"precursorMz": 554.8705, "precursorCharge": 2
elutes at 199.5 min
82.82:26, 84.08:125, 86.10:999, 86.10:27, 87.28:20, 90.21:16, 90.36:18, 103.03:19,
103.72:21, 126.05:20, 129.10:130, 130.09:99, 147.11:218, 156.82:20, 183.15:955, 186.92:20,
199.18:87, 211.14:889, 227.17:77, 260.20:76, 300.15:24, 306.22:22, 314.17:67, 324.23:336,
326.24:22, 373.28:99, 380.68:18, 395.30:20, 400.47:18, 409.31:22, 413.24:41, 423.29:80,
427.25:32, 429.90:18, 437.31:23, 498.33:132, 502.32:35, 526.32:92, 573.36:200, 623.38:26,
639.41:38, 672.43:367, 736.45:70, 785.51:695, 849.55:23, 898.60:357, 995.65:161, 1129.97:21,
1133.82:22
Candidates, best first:
  LPLLVAELLK	secure, 99%
Formula: C54H97N11O13
Calculated mass: 1107.7267 Da
Error: -0.3 ppm
Explained intensity: 93%
Identified fragments:
82.82:26 [?], 84.08:125 [Imm-K-NH3], 86.10:999 [Imm-L/I], 86.10:27 [?], 87.28:20 [?], 90.21:16 [?], 90.36:18 [?], 103.03:19 [?],
103.72:21 [?], 126.05:20 [?], 129.10:130 [y1-H2O], 130.09:99 [y1-NH3], 147.11:218 [y1], 156.82:20 [?], 183.15:955 [a2], 186.92:20 [?],
199.18:87 [internal LL-CO], 211.14:889 [b2], 227.17:77 [internal LL], 260.20:76 [y2], 300.15:24 [internal VAE], 306.22:22 [b3-H2O], 314.17:67 [internal AEL], 324.23:336 [b3],
326.24:22 [internal LLV], 373.28:99 [y3], 380.68:18 [?], 395.30:20 [?], 400.47:18 [?], 409.31:22 [?], 413.24:41 [internal LVAE], 423.29:80 [internal PLLV],
427.25:32 [internal AELL], 429.90:18 [?], 437.31:23 [b4], 498.33:132 [y9++], 502.32:35 [y4], 526.32:92 [?], 573.36:200 [y5], 623.38:26 [internal PLLVAE],
639.41:38 [?], 672.43:367 [y6], 736.45:70 [b7], 785.51:695 [y7], 849.55:23 [b8], 898.60:357 [y8], 995.65:161 [y9], 1129.97:21 [?],
1133.82:22 [?]

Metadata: Organism of origin: Taeniopygia guttata. Conditions of this sample: run type: fraction series; extract: RIPA buffer protein extract, SDS-PAGE in-gel tryptic digest. The protein sample was treated with trypsin for digestion. Recorded with HCD fragmentation (instrument: Q Exactive).